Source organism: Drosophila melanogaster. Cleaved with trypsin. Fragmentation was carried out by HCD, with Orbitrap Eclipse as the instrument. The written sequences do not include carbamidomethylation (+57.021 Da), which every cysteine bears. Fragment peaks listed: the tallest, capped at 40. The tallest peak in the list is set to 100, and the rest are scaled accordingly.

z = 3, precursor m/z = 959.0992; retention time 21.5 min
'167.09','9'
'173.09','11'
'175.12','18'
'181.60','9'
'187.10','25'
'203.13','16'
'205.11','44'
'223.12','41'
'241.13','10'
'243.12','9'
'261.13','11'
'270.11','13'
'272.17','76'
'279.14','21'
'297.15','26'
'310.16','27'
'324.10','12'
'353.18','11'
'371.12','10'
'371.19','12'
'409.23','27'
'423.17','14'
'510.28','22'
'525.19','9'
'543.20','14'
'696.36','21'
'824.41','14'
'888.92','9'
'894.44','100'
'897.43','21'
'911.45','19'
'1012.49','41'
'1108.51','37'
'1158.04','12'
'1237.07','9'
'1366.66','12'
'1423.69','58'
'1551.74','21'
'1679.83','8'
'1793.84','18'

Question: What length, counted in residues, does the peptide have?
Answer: A total of 23 residues.

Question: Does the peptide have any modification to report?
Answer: Yes, modified as follows: biotinylation on K15.

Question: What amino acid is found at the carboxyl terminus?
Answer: Arginine [R].

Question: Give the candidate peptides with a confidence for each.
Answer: ATDDGTVCYVNQQGK(bio)TSQWTHPR
Conf.: 90%

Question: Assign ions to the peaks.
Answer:
173.09  b2
175.12  y1
270.11  b3-H2O
272.17  y2
324.10  int CY
409.23  y3
423.17  int VCY
510.28  y4
543.20  b6-H2O
696.36  y5
824.41  y6
888.92  y13-NH3^2
897.43  y13^2
911.45  y7
1012.49  y8
1108.51  y16^2
1158.04  y17^2
1237.07  y19^2
1366.66  y9
1423.69  y10
1551.74  y11
1793.84  y13

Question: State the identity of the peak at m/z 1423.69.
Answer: You are looking at y10 at m/z 1423.69, which corresponds to the last 10 residues (GKTSQWTHPR), charge 1+.